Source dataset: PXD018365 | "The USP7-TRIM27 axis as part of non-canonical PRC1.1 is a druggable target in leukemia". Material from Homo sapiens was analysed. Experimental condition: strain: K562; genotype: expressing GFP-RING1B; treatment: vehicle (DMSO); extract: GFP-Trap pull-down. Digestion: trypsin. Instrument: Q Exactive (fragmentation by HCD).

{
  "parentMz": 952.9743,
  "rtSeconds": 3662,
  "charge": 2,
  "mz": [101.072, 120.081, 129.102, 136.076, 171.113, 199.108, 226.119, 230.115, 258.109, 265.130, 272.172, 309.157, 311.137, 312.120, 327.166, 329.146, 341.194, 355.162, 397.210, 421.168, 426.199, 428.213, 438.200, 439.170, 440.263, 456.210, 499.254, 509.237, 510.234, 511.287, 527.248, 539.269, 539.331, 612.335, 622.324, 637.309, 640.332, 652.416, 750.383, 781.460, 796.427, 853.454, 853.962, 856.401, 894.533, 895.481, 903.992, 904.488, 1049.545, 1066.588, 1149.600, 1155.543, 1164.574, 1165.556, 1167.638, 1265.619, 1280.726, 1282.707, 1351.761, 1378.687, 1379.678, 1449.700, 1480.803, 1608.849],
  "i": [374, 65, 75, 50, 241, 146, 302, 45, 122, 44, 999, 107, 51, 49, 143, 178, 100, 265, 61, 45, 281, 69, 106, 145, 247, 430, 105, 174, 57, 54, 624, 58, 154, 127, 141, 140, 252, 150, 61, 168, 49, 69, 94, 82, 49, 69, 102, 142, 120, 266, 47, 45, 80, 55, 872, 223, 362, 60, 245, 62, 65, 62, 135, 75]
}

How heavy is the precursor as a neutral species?
The expression (m/z − 1.00728) × 2 evaluates to 1903.934 Da.

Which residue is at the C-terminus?
R = arginine.

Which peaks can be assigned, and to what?
- 272.172: y2
- 1167.638: y11-98
- 527.248: b5
- 456.210: b4
- 101.072: imm Q
- 1280.726: y12-98
- 226.119: int PQ
- 426.199: int PQEA
- 1066.588: y10-98
- 355.162: int PQE
- 640.332: b6
- 440.263: y4-98
- 1351.761: y13-98
- 171.113: a2
- 1265.619: y11
- 329.146: int QEA
- 509.237: b5-18
- 781.460: y7-98
- 539.331: y5-98
- 652.416: y6-98
- 199.108: b2
- 439.170: y3
- 327.166: b3
- 904.488: parent-98(2+) 13C
- 622.324: b6-18
- 637.309: y5
- 1480.803: y14-98
- 612.335: a6
- 258.109: int QE
- 1049.545: y9
- 309.157: b3-18
- 438.200: b4-18
- 499.254: a5
- 903.992: parent-98(2+)
- 341.194: y3-98
- 853.962: y16-98(2+) 13C
- 856.401: b8
- 1164.574: y10
- 1608.849: y15-98
- 428.213: a4
- 853.454: y16-98(2+)
- 1378.687: y12
- 750.383: y6
- 311.137: int QEA-18
- 894.533: y8-98
- 1155.543: b11
- 230.115: int QE-28

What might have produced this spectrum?
  TPQEAITDGLEIVVS[+79.9663]PR (99%)